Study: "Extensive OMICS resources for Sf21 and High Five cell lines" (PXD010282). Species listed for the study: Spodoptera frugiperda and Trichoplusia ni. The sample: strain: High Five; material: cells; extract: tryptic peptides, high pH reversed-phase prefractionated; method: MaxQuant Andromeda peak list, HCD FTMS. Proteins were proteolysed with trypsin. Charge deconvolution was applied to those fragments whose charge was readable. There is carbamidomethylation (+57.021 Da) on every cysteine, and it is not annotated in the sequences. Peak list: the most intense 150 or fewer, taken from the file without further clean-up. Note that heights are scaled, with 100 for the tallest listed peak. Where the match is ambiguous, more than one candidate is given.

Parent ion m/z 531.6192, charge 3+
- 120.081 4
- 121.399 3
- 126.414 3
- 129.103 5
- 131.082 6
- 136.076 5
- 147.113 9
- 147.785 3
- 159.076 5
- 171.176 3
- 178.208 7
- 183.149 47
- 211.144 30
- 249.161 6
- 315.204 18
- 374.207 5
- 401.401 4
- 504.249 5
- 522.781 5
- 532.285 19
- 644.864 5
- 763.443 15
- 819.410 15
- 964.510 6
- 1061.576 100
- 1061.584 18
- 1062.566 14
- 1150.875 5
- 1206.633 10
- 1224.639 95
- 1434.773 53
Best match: ASPIYPNSPHTLPAK [99%]
Mods: none; Molecular formula: C73H113N19O21; Calculated mass: 1591.8358 Da; Source protein: Protein lap4 isoform X11 (LOC113496801, A0A7E5VUK8); Position in protein: 236-250; Species: Trichoplusia ni; Stretches of unproven order: A1-S2, P3-I4, N7-S8, P9-L12, P13-A14
Ion assignments:
m/z 1061.576: y10
m/z 1224.639: y11
m/z 1434.773: y13
m/z 183.149: int(PI-CO)
m/z 211.144: int(PI)
m/z 315.204: y3
m/z 763.443: y7
m/z 1206.633: y11-H2O
m/z 147.113: y1
m/z 964.510: y9
m/z 131.082: a2
m/z 136.076: immonium Y
m/z 522.781: y10-NH3^2
m/z 129.103: y1-H2O
m/z 374.207: int(PIY)
m/z 159.076: b2